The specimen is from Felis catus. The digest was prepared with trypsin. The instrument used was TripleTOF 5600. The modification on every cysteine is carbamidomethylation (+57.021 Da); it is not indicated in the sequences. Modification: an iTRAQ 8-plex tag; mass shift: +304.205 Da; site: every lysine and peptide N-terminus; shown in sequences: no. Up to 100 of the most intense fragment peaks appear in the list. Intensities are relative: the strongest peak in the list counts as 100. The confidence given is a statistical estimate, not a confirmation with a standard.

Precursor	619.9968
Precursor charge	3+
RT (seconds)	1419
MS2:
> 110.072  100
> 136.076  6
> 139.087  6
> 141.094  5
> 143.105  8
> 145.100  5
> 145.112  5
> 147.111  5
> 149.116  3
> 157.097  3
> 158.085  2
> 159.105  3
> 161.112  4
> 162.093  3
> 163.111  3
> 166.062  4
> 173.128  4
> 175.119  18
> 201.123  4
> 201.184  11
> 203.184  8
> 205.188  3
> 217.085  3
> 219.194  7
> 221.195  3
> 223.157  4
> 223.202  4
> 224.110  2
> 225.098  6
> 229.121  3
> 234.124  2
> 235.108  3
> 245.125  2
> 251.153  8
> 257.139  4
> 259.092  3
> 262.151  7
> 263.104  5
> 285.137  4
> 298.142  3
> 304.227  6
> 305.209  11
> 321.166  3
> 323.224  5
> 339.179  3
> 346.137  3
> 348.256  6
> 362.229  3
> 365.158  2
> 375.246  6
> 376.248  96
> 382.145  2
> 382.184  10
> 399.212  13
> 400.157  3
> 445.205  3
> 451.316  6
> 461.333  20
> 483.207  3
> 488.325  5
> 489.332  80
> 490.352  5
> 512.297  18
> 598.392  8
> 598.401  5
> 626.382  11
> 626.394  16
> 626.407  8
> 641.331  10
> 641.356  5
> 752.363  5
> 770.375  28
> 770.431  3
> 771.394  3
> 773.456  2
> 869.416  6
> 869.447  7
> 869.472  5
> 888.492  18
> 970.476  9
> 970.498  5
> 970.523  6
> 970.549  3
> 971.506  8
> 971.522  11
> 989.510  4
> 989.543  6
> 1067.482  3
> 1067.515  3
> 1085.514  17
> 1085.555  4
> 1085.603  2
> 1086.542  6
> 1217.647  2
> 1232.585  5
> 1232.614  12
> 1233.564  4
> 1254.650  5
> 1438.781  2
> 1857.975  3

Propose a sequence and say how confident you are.
  ALHFDTVEEIHSR (prob. 0.99)

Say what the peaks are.
ion	m/z
y_1	175.119
y_2	262.151
y_3	399.212
y_4	512.297
y_5	641.331
y_5^2+	321.166
y_6	770.375
y_7	869.447
y_8	970.498
y_9	1085.514
y_10	1232.585
b_1	376.248
b_2	489.332
b_3	626.394
b_4	773.456
b_5	888.492
b_6	989.543
b_8	1217.647
y_2-NH3	245.125
y_3-NH3	382.184
y_6-H2O	752.363
y_9-H2O	1067.515
b_6-H2O	971.522
a_1	348.256
a_2	461.333
a_3	598.401
parent	1857.975
TV-CO internal	173.128
TV internal	201.123
HS internal	225.098
FD-CO internal	235.108
EE internal	259.092
FD internal	263.104
immonium H	110.072

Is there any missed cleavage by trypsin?
None present.

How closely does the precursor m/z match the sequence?
The deviation from the calculated m/z of 619.9969 is -0.1 ppm.